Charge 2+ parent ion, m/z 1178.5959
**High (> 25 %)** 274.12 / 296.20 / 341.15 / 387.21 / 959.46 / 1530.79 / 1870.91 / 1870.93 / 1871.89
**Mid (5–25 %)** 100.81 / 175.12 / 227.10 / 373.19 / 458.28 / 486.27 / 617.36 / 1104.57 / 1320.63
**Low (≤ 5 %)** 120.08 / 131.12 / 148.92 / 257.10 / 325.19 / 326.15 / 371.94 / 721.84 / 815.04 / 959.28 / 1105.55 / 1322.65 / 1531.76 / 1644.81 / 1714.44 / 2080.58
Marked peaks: 387.21 [b3], 274.12 [b2], 1870.91 [y16], 341.15 [int PEN], 1530.79 [y13], 486.27 [b4], 373.19 [int C(cam)LV], 175.12 [y1], 458.28 [a4], 1104.57 [y9], 617.36 [y5], 227.10 [int PE], 325.19 [int NPI]
Top hit: IC(cam)LVPENPISEQEVMSLLER (highly likely)
Modified residues: carbamidomethylation on C2 | Chemical formula: C101H170N26O34S2 | Monoisotopic mass: 2355.1814 Da | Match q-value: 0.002 | From protein: ATP-dependent 6-phosphofructokinase (pfk, O15648) | Taxon: Trypanosoma brucei | Measured neutral mass: 2355.177 Da | Termini: one end was not made by the enzyme

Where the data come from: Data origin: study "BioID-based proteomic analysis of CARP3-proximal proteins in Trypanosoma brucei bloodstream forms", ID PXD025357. The specimen is from Trypanosoma brucei. Sample conditions: material: cells; time: bloodstream form. For digestion, trypsin was used. Analysis was carried out on Q Exactive. Fragments with a clear isotope pattern were recalculated as singly charged ions.